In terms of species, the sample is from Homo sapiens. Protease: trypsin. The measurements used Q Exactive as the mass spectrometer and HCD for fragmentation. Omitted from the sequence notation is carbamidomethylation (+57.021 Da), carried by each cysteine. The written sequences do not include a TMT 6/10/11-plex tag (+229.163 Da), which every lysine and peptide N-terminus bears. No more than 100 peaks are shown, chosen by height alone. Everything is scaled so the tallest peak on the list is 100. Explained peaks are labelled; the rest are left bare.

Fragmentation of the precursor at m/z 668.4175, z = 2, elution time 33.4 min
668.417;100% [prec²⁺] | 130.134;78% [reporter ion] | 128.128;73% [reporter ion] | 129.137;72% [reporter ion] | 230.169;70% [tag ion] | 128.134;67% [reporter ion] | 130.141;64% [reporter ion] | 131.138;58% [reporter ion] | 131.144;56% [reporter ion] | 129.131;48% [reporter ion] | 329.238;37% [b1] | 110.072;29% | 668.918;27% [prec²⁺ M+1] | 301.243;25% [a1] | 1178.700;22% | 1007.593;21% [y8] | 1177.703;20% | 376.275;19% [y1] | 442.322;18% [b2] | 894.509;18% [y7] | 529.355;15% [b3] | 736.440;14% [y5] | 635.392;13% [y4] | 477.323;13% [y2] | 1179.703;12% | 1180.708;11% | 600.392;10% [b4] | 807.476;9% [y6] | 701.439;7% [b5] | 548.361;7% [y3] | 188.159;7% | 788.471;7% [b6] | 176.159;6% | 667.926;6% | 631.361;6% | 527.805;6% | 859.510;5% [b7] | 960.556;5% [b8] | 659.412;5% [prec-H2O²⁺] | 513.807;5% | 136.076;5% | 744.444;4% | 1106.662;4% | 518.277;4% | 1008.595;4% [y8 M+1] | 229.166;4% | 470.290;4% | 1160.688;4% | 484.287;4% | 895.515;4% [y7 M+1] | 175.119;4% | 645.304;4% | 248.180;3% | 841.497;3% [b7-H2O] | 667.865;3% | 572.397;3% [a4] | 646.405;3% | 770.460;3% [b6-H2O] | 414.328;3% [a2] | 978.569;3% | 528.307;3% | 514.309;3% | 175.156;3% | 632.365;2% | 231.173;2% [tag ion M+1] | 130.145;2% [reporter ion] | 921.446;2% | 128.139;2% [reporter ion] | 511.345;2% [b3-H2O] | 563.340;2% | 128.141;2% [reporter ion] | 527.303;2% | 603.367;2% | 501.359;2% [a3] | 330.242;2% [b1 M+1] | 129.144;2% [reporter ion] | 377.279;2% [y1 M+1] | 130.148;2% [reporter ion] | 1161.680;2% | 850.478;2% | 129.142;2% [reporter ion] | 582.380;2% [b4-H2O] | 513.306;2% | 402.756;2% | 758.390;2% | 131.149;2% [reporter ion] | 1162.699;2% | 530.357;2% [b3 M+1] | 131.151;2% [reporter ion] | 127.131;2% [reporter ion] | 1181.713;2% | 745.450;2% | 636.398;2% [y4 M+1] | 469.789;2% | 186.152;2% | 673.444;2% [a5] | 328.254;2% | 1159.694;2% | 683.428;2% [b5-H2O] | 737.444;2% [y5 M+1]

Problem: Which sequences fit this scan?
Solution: VLSATSATK (secure)

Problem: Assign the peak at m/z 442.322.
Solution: m/z 442.322, ion b2, the first 2 residues (VL), charge 1+.

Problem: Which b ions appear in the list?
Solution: b1, b2, b3, b4, b5, b6, b7 and b8.

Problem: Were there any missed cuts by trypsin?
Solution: Missed cleavages: none.

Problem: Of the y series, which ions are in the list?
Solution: y1, y2, y3, y4, y5, y6, y7 and y8.